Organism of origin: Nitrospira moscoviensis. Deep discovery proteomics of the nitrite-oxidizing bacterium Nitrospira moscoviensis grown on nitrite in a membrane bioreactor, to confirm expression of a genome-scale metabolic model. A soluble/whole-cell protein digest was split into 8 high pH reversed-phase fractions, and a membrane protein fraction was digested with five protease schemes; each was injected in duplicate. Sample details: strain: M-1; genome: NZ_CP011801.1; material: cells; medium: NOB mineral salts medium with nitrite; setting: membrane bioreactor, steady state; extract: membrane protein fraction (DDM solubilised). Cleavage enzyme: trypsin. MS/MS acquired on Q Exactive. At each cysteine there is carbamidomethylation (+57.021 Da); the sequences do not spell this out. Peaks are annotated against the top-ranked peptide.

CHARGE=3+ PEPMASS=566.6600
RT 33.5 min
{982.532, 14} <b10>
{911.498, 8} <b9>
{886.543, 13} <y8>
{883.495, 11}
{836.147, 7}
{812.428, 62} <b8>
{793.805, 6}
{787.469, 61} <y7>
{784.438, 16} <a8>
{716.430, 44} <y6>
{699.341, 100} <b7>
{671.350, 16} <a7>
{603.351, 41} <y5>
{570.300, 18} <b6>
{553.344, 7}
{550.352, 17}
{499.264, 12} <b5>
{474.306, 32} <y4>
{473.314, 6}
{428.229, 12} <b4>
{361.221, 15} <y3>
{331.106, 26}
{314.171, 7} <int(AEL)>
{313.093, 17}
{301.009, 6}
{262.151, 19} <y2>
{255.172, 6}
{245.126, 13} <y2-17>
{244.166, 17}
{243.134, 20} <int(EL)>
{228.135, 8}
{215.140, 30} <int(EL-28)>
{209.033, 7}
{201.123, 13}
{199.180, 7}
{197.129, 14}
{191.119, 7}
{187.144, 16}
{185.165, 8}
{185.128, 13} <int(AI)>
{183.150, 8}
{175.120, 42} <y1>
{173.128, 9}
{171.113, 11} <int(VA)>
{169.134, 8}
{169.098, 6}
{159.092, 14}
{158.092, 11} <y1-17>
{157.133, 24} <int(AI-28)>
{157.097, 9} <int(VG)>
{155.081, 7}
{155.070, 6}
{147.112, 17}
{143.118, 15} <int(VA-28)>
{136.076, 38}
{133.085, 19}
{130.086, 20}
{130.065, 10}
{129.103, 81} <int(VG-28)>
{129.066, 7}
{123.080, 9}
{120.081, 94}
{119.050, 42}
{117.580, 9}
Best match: RVGDAAELVAIELVSR (0.99)
PTMs: none; Formula: C73H128N22O24; Calculated mass: 1696.9472 Da; Intensity explained: 59%; Backbone bonds with an ion: 12 of 15; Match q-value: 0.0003; Organism: Nitrospira moscoviensis; Precursor neutral mass: 1696.958 Da